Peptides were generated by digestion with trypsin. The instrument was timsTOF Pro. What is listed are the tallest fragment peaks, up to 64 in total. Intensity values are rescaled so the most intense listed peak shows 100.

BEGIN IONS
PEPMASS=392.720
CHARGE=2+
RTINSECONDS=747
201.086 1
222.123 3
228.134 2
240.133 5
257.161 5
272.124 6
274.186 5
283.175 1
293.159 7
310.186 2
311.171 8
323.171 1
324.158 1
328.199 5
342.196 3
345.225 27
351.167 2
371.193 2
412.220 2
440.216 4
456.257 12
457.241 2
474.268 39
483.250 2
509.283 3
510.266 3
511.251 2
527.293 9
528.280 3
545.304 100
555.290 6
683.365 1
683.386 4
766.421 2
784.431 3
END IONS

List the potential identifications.
(-17.03)-QKAEAVR (0.99)

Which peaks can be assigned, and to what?
201.086 = AE internal, 222.123 = b2-H2O, 240.133 = b2, 257.161 = y2-NH3, 272.124 = AEA internal, 274.186 = y2, 283.175 = a3, 293.159 = b3-H2O, 311.171 = b3, 328.199 = y3-NH3, 345.225 = y3, 371.193 = AEAV internal, 412.220 = a4, 440.216 = b4, 456.257 = y4-H2O, 457.241 = y4-NH3, 474.268 = y4, 511.251 = b5, 527.293 = y5-H2O, 528.280 = y5-NH3, 545.304 = y5, 784.431 = precursor

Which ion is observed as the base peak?
The ion at m/z 545.304 is y5, corresponding to the last 5 residues (AEAVR), charge 1+.

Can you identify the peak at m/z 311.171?
At m/z 311.171 the ion is b3, which denotes the first 3 residues (QKA), charge 1+.

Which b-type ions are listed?
b2, b3, b4 and b5.